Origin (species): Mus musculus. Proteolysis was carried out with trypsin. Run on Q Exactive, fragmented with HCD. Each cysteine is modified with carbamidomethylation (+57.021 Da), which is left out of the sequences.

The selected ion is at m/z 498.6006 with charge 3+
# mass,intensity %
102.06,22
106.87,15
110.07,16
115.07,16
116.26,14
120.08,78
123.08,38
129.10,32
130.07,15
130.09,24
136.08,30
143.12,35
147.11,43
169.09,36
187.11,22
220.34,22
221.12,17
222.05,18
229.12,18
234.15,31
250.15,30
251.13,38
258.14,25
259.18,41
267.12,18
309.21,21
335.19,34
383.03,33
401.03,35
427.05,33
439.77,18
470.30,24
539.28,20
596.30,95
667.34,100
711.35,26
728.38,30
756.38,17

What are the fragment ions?
667.34 y7, 596.30 y6, 120.08 Imm-F, 147.11 y1, 335.19 y3, 129.10 y1-H2O, 234.15 y2, 728.38 b7, 258.14 SGL internal, 470.30 b5, 130.09 y1-NH3, 102.06 Imm-E, 187.11 b2, 539.28 y5, 229.12 EV internal

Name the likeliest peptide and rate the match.
VSGLLEEVAGGFTSK [confident]

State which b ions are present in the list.
b2, b5 and b7.

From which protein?
DNA mismatch repair protein Msh6 (Msh6, P54276), residues 868 to 882.